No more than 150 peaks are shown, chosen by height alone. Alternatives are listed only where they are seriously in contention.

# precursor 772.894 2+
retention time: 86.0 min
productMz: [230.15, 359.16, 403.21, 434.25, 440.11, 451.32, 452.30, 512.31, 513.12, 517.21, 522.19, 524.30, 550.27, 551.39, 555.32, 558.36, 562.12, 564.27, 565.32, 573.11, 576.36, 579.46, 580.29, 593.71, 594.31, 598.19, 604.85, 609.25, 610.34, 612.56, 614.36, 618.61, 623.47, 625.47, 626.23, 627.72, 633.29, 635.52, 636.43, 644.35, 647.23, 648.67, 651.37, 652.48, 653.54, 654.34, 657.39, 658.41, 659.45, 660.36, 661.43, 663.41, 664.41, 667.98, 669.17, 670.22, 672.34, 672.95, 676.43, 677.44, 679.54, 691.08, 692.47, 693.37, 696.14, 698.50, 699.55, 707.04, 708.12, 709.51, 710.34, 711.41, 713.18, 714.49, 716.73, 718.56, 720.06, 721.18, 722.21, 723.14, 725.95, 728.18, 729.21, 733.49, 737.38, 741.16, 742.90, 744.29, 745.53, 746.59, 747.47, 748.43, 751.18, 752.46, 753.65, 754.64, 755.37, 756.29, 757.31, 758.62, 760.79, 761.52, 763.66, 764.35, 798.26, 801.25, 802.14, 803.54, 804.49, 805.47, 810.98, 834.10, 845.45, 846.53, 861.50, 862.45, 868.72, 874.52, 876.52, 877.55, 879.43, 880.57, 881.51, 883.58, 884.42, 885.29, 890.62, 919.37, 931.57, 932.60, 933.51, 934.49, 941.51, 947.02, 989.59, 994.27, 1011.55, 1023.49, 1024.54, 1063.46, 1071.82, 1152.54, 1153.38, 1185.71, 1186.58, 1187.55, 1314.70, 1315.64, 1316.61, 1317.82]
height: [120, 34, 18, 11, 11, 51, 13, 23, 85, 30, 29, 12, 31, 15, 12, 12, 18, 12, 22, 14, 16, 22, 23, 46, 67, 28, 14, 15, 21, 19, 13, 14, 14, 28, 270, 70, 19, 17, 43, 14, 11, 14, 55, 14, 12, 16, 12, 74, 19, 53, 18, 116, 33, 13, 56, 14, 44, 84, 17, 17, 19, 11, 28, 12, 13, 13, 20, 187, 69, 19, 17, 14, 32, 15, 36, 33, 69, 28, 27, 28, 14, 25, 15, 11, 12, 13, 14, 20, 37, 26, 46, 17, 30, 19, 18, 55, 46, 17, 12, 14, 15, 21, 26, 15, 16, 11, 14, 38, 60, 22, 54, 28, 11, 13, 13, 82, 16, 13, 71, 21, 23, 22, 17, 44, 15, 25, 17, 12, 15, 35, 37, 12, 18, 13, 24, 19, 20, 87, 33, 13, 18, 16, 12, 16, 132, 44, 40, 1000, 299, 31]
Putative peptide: (tmtpro)-ELLSEFYEPN, probability 99%
PTMs: a TMTpro tag on the N-terminus; Formula: C65[13C]7H106N12[15N]2O23; Theoretical neutral mass: 1543.7731 Da; Share of listed intensity explained: 36%; Bond coverage: 6 of 9
Ion assignments: 230.15: y2; 359.16: y3; 522.19: y4; 660.36: b3; 661.43: b3 isotope; 669.17: y5; 670.22: y5 isotope; 747.47: b4; 748.43: b4 isotope; 876.52: b5; 877.55: b5 isotope; 885.29: y7; 1023.49: b6; 1024.54: b6 isotope; 1186.58: b7; 1187.55: b7 isotope; 1315.64: b8; 1316.61: b8 isotope

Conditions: This sample is of Homo sapiens origin. Conditions of this sample: material: retina (macular punch inferior to fovea); mixed in multiplex: post-mortem interval 12 h and 18 h, 7 donors; fraction: high pH fraction 21% acetonitrile. Peptides were produced with trypsin as the protease. How were the spectra acquired? On Orbitrap Eclipse, using CID. Expect fragment mass errors of up to 0.5 m/z.